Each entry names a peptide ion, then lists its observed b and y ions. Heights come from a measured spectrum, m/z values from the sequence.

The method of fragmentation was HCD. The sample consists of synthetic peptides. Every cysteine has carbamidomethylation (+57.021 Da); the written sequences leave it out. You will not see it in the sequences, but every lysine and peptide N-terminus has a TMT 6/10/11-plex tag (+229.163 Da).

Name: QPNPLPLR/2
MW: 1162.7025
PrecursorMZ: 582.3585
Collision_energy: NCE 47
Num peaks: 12
175.12 669 y1
288.20 40 y2
358.23 999 b1
385.26 360 y3
455.28 40 b2
498.34 30 y4
569.32 849 b3
595.39 280 y5
666.38 60 b4
709.44 40 y6
779.46 60 b5
806.49 440 y7

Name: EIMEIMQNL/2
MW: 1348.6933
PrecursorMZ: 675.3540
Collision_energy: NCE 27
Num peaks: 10
132.10 20 y1
246.14 250 y2
374.20 90 y3
472.30 40 b2
505.24 60 y4
603.34 50 b3
732.38 470 b4
845.46 999 b5
976.50 569 b6
1104.56 300 b7

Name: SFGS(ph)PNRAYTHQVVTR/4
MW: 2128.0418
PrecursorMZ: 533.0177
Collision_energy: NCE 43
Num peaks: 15
175.12 889 y1
276.17 320 y2
317.20 240 b1
370.21 100 y6++
375.24 729 y3
464.27 180 b2
474.30 999 y4
521.29 240 b3
528.25 90 b7++
563.77 40 b8++
602.36 839 y5
615.84 30 y10++
645.30 80 b9++
721.39 100 y12++
739.42 140 y6

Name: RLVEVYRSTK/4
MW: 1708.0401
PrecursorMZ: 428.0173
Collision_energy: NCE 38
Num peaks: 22
193.64 360 b1++
250.18 60 b2++
299.72 80 b3++
360.73 70 y4++
364.24 829 b4++
376.28 999 y1
382.57 230 b7+++
386.27 80 b1
411.58 30 b8+++
413.77 460 b5++
442.26 380 y5++
445.26 90 b9+++
477.32 420 y2
491.80 689 y6++
495.30 260 b6++
556.32 839 y7++
564.36 490 y3
605.85 220 y8++
662.40 140 y9++
667.39 50 b9++
727.47 90 b4
826.53 60 b5

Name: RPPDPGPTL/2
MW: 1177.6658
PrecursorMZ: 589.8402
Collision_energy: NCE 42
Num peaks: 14
233.15 40 y2
330.20 80 y3
348.21 999 b4++
386.27 110 b1
387.22 30 y4
396.73 20 b5++
425.24 40 b6++
473.77 30 b7++
484.28 110 y5
524.29 20 b8++
580.38 10 b3
695.40 220 b4
793.41 40 y8
849.48 40 b6

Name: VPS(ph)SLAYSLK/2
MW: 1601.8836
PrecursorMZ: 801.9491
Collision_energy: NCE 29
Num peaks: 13
329.24 999 b1
376.28 140 y1
489.36 50 y2
576.39 100 y3
593.29 10 b3
637.83 40 y9++
739.46 100 y4
810.49 80 y5
864.44 20 b6
923.58 30 y6
1010.61 90 y7
1027.51 10 b7
1274.66 100 y9

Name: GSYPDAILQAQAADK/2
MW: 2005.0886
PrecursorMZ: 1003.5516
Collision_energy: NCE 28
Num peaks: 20
287.19 70 b1
374.22 150 b2
376.28 999 y1
491.30 170 y2
537.29 440 b3
562.34 130 y3
633.38 170 y4
749.37 559 b5
761.44 130 y5
820.40 110 b6
832.47 160 y6
933.49 230 b7
960.53 130 y7
1046.57 90 b8
1073.62 160 y8
1174.63 100 b9
1245.67 50 b10
1257.74 130 y10
1373.73 60 b11
1469.82 70 y12

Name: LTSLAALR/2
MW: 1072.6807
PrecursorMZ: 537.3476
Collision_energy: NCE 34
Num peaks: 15
175.12 999 y1
272.18 10 y5++
288.20 40 y2
343.25 310 b1
359.24 30 y3
430.28 50 y4
444.30 90 b2
531.33 120 b3
543.36 40 y5
630.39 110 y6
644.42 200 b4
715.46 390 b5
731.44 300 y7
786.49 539 b6
899.58 160 b7

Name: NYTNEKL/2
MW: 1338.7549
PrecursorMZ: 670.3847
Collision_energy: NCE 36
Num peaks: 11
344.21 999 b1
489.36 659 y2
507.28 579 b2
604.84 490 b6++
608.32 430 b3
618.40 230 y3
722.37 270 b4
732.45 350 y4
833.49 460 y5
851.41 519 b5
996.56 450 y6

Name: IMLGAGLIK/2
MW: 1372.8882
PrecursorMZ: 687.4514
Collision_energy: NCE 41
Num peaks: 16
343.25 999 b1
376.28 839 y1
474.29 939 b2
489.36 400 y2
587.38 310 b3
602.44 140 y3
644.40 330 b4
659.47 320 y4
715.44 270 b5
730.50 150 y5
772.46 500 b6
787.52 480 y6
885.54 340 b7
900.61 240 y7
998.63 130 b8
1031.65 280 y8

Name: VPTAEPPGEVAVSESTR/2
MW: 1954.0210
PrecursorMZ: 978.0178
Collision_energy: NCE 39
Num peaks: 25
175.12 80 y1
276.17 20 y2
329.24 999 b1
363.20 120 y3
426.29 20 b2
492.24 20 y4
527.34 70 b3
566.29 30 y11++
579.27 60 y5
598.38 100 b4
614.81 200 y12++
678.34 40 y6
727.42 260 b5
749.38 60 y7
824.47 30 b6
848.45 130 y8
977.49 30 y9
1034.51 60 y10
1107.59 30 b9
1131.56 120 y11
1228.62 739 y12
1357.66 40 y13
1428.70 40 y14
1529.74 20 y15
1626.80 300 y16

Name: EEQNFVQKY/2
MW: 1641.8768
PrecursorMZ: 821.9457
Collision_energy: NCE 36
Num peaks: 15
359.21 999 b1
488.26 929 b2
539.34 759 y2
616.31 589 b3
667.40 749 y3
730.36 999 b4
731.41 320 b8++
766.47 390 y4
877.43 909 b5
913.53 240 y5
976.49 589 b6
1027.58 210 y6
1104.55 380 b7
1155.64 150 y7
1284.68 150 y8